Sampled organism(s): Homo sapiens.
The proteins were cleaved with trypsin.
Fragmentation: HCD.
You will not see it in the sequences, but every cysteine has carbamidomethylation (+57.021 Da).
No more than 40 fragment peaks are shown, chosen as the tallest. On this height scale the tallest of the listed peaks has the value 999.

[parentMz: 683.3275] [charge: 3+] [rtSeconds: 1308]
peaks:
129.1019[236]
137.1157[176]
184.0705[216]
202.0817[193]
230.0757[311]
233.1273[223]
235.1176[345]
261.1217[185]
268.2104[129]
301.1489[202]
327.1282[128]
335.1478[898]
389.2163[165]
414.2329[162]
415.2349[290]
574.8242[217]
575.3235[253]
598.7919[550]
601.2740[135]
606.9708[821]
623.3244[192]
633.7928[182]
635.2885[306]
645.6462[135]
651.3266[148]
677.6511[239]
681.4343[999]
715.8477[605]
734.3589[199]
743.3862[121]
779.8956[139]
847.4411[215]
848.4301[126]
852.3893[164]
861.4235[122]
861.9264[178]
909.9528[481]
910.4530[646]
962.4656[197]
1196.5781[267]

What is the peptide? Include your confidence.
NDPYKPHPHDLVGKDCR
Conf.: almost certain
Other candidates: n/a

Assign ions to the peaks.
mz,ion
335.1478,y2
606.9708,y15+++
910.4530,y15++ iso1
715.8477,y12++
598.7919,y10++
909.9528,y15++
235.1176,internal PH
230.0757,b2
635.2885,y5
1196.5781,y10
677.6511,p-NH3+++
233.1273,internal PY-CO
847.4411,y7
301.1489,internal GKD
734.3589,y6
962.4656,y8
202.0817,a2
623.3244,internal PYKPH
261.1217,internal PY
861.9264,y14++ iso1
389.2163,internal PYK
852.3893,b7
779.8956,y13++
601.2740,b10++
327.1282,b3
861.4235,y14++